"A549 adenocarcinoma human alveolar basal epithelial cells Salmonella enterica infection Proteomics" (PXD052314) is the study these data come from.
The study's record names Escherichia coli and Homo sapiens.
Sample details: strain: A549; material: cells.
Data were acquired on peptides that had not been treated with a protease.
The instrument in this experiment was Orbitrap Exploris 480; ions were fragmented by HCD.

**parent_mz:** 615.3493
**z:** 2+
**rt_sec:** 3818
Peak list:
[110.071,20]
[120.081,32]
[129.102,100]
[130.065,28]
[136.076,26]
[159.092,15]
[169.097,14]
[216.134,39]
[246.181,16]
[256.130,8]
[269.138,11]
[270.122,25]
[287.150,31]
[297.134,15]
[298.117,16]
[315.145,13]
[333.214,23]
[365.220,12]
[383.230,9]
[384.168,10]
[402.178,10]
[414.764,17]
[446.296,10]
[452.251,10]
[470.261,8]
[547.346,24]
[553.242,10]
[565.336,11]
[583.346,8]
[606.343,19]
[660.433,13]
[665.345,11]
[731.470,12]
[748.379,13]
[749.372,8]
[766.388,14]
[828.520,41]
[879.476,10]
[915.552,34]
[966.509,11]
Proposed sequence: QWSPALTISKV
Posterior probability: 99%
Also possible: -
Mods: none
Formula: C57H92N14O16
Monoisotopic mass: 1228.6816 Da
Error: +2.0 ppm
Intensity explained: 60%
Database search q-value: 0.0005
Residues whose order the peaks leave open: Q1-W2, K10-V11
Identified fragments: 828.520 [y8]; 216.134 [int. SK]; 915.552 [y9]; 287.150 [a2]; 547.346 [y5]; 333.214 [y3]; 606.343 [prec-H2O 2+]; 414.764 [y8 2+]; 298.117 [b2-NH3]; 246.181 [y2]; 297.134 [b2-H2O]; 159.092 [immonium W]; 169.097 [int. PA]; 766.388 [b7-H2O]; 315.145 [b2]; 660.433 [y6]; 731.470 [y7]; 665.345 [b6-H2O]; 966.509 [b9-H2O]; 384.168 [b3-H2O]; 879.476 [b8-H2O]; 402.178 [b3]; 553.242 [b5-NH3]; 446.296 [y4]; 383.230 [int. PALT]; 256.130 [int. SPA]; 583.346 [int. PALTIS]